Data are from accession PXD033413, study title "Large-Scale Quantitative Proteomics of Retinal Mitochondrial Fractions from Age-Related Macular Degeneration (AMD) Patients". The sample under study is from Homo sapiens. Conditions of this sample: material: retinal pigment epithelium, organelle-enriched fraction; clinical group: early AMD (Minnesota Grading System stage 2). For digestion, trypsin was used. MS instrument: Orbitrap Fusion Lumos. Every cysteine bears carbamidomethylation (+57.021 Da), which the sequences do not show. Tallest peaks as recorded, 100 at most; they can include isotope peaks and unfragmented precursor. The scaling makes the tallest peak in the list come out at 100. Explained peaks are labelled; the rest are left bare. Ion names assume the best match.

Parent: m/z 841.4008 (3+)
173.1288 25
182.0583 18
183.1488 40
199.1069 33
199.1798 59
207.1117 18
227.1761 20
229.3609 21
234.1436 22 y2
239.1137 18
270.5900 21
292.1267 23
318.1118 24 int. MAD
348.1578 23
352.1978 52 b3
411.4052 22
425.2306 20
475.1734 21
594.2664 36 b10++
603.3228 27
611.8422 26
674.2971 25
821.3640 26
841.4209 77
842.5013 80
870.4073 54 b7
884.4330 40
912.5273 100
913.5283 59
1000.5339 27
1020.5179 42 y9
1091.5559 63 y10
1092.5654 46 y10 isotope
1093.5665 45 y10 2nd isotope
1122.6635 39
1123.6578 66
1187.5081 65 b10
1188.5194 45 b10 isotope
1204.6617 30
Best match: ITHFNQEMADMIADSLKDDLSK, highly likely
Mods: none; Elemental formula: C107H172N28O38S2; Calculated monoisotopic mass: 2521.1829 Da; Mass error: -0.9 ppm; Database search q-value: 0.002; From protein: Lipid droplet-associated hydrolase (LDAH, Q9H6V9); Position in protein: 303-324; Stretches of unproven order: I1-H3, F4-E7, M8-D10, M11-I12, D14-L20, S21-K22